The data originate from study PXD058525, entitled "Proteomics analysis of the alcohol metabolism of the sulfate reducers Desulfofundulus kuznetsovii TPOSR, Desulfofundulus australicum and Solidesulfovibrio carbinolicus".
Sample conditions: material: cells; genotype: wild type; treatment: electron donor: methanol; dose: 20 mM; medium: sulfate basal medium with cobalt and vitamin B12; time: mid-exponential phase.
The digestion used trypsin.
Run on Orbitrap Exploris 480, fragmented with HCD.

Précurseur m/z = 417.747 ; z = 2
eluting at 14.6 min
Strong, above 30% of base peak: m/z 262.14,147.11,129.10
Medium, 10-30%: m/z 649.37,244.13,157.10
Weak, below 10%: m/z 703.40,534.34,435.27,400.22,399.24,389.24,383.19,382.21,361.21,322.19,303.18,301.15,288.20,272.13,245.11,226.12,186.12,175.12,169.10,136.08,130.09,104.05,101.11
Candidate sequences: {"GKDVIFR": "weak, 45%", "KGDVLFR": "weak, 40%"}
Matched peaks (best match): K immonium 101.11, b(2)-NH3 169.10, y(1) 175.12, b(2) 186.12, b(3) 301.15, y(2) 322.19, b(4)-H2O 382.21, b(4)-NH3 383.19, y(6)²⁺ 389.24, b(4) 400.22, y(3) 435.27, y(4) 534.34, y(5) 649.37